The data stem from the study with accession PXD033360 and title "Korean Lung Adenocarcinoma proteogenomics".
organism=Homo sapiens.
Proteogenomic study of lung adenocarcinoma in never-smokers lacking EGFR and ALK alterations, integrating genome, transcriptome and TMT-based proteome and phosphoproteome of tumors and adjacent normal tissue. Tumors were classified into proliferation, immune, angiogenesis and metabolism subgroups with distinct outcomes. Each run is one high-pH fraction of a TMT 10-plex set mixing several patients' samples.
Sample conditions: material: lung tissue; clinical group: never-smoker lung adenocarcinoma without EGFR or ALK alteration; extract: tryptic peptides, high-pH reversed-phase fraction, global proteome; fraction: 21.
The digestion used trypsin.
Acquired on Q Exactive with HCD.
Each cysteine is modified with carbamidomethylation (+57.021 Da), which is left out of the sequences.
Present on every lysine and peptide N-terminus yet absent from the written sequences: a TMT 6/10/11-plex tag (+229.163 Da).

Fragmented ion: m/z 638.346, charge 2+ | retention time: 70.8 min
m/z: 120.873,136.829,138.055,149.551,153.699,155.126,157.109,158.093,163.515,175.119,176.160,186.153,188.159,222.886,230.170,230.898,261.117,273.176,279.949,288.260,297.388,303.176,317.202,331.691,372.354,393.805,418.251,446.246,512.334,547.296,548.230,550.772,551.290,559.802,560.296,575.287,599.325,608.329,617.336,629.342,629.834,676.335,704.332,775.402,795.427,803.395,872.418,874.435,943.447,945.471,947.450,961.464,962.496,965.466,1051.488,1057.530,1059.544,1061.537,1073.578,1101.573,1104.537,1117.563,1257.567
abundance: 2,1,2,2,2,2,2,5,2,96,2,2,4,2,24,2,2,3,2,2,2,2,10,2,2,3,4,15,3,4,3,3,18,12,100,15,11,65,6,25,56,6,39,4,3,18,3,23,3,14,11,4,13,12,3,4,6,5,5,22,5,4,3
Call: SEEEVAARR - 99%
Matched intensity: 55%
Cleavages seen: 8 of 8
Source protein: Lactotransferrin (LTF, P02788)
Position in protein: 353-361
Organism: Homo sapiens
Stretches of unproven order: none
Annotation:
157.109 y1-H2O
158.093 y1-NH3
175.119 y1
230.170 intact tag
317.202 b1
418.251 a2
446.246 b2
547.296 a3
551.290 b8++
575.287 b3
629.342 p-H2O++
629.834 p-NH3++
676.335 a4
704.332 b4
775.402 a5
803.395 b5
874.435 b6
945.471 b7
1073.578 a8
1101.573 b8